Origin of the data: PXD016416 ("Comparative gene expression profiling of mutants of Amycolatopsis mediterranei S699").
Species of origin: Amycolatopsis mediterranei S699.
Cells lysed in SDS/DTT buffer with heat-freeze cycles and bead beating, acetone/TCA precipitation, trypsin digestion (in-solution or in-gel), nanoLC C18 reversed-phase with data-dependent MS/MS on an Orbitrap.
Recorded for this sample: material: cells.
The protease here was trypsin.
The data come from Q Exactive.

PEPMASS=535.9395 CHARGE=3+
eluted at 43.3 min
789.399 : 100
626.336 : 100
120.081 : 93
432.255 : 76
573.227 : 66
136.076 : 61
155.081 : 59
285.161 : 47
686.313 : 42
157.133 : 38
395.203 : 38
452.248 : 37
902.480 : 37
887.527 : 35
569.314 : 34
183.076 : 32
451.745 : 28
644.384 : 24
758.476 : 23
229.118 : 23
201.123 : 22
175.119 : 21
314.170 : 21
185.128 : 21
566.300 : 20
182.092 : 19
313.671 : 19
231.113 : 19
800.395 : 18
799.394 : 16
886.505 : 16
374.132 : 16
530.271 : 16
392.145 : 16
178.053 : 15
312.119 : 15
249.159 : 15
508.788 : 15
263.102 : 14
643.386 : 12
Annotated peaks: 120.081: immonium F | 136.076: immonium Y | 175.119: y1 | 182.092: b2-H2O | 183.076: b2-NH3 | 201.123: int(IS) | 229.118: int(DI) | 263.102: int(FD) | 285.161: y5++ | 312.119: b3-NH3 | 313.671: y6++ | 374.132: int(EFD-H2O) | 392.145: int(EFD) | 395.203: y7++ | 432.255: y4 | 451.745: y8++ | 569.314: y5 | 573.227: b5-H2O | 626.336: y6 | 686.313: b6-H2O | 789.399: y7 | 799.394: b7-H2O | 902.480: y8
Sequence: QAEFDILYGHGISR
Conf.: highly likely
Modified residues: none
Bonds covered: 6 of 13
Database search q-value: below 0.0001
Organism: Amycolatopsis mediterranei
Observed mass: 1604.797 Da
Stretches of unproven order: Q1-I6, G11-S13